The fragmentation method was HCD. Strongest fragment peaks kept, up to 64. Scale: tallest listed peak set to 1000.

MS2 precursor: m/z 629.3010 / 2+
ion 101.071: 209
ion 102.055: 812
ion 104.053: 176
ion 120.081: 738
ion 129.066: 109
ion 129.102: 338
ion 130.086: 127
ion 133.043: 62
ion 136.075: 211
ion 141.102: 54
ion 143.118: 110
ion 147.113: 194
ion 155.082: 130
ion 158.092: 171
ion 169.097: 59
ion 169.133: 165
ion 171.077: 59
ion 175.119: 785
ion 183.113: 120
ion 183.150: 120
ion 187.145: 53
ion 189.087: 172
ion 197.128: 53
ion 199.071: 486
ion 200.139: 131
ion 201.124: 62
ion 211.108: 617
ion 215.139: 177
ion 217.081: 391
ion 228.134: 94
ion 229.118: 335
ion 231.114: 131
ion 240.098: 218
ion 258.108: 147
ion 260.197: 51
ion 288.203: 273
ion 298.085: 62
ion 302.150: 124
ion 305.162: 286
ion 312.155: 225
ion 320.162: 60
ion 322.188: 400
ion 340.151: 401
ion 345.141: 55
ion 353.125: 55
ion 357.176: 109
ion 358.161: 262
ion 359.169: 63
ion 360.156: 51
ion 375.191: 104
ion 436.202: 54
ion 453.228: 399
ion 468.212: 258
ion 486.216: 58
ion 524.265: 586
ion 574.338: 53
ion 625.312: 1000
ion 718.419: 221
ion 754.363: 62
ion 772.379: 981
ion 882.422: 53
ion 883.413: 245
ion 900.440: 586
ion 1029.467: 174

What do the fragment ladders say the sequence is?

The precursor m/z of 629.3010 at charge 2+ translates to a neutral mass of 1256.587 Da.

y series (read from the C-terminus; start 19.018, water plus a proton):
y1 175.119: +156.101 = R
y2 322.188: +147.069 = F
y3 453.228: +131.040 = M
y4 524.265: +71.037 = A
y5 625.312: +101.047 = T
y6 772.379: +147.067 = F
y7 900.440: +128.061 = Q
Whole peptide (MH+) minus the last y ion: 357.15 = an open gap

b ladder, starting at 1.007 for a proton, read from the N-terminus:
b2 229.118: +228.111 = a gap that fits D + L/I, or E + V, or M + P (order open)
b3 358.161: +129.043 = E
b4 486.216: +128.055 = Q

What the steps support is {228.111}EQFTAMFR; they leave the rest open.

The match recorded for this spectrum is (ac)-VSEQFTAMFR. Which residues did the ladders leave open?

The gap of 228.111 is (ac)-VS, calculated 228.111.
Calculated mass 1256.586 Da; observed 1256.587 Da.

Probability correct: 99%
Explained peaks: 101.071 Imm-Q | 102.055 Imm-E | 104.053 Imm-M | 120.081 Imm-F | 158.092 y1-NH3 | 175.119 y1 | 189.087 internal-SE-CO | 199.071 internal-SE-H2O | 201.124 a2 | 211.108 b2-H2O | 217.081 internal-SE | 229.118 b2 | 240.098 internal-EQ-H2O | 258.108 internal-EQ | 302.150 internal-FTA-H2O | 305.162 y2-NH3 | 320.162 internal-FTA | 322.188 y2 | 340.151 b3-H2O | 345.141 internal-SEQ | 358.161 b3 | 436.202 y3-NH3 | 453.228 y3 | 468.212 b4-H2O | 486.216 b4 | 524.265 y4 | 625.312 y5 | 772.379 y6 | 882.422 y7-H2O | 883.413 y7-NH3 | 900.440 y7